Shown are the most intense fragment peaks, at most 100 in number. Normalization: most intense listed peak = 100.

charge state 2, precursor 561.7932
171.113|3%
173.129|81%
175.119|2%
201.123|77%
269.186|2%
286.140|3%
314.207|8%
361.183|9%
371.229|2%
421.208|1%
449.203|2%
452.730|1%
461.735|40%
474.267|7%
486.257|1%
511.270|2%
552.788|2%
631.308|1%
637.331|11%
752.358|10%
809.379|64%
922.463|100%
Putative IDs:
1. TVIGDYLGER: high, 99%
Mods: none
Mass error: +0.1 ppm
Share of listed intensity explained: 99%
Residues the ladder does not order: G8-E9
Peaks accounted for:
y1 175.119
y3 361.183
y4 474.267
y5 637.331
y6 752.358
y7 809.379
y8 922.463
y8^2 461.735
y9^2 511.270
b2 201.123
b3 314.207
b4 371.229
b5 486.257
y8-H2O^2 452.730
b6-H2O 631.308
a2 173.129
p-H2O^2 552.788
IG internal 171.113
IGD internal 286.140
IGDY internal 449.203

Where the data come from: The sample: run type: standard. Precursor fragmentation: HCD. Material: synthetic peptides.